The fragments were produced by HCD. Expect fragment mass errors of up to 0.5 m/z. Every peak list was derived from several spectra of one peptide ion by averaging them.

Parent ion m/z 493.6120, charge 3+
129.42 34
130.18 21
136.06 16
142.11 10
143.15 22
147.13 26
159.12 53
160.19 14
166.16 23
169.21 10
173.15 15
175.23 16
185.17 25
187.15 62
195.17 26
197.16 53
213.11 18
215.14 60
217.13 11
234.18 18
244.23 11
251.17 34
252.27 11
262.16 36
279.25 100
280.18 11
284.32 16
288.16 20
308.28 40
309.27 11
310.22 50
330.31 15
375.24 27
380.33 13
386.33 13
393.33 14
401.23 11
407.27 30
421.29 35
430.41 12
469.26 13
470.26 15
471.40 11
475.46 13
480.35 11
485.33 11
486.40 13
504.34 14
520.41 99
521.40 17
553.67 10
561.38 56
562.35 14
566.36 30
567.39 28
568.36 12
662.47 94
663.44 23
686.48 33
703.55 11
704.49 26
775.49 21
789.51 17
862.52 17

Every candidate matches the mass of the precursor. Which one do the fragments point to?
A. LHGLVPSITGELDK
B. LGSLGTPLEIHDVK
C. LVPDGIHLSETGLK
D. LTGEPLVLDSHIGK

LHGLVPSITGELDK (A). Matched b and y ions per candidate: 16 for A, 2 for B, 5 for C and 4 for D.

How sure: almost certain
Matched peaks: 147.13 y1, 244.23 y2-H2O, 251.17 b2, 262.16 y2, 308.28 b3, 375.24 y3, 393.33 a4, 421.29 b4, 480.35 y9²⁺, 504.34 y4, 520.41 b5, 521.40 b5 isotope, 561.38 y5, 562.35 y5 isotope, 662.47 y6, 663.44 y6 isotope, 686.48 b7-H2O, 704.49 b7, 775.49 y7, 862.52 y8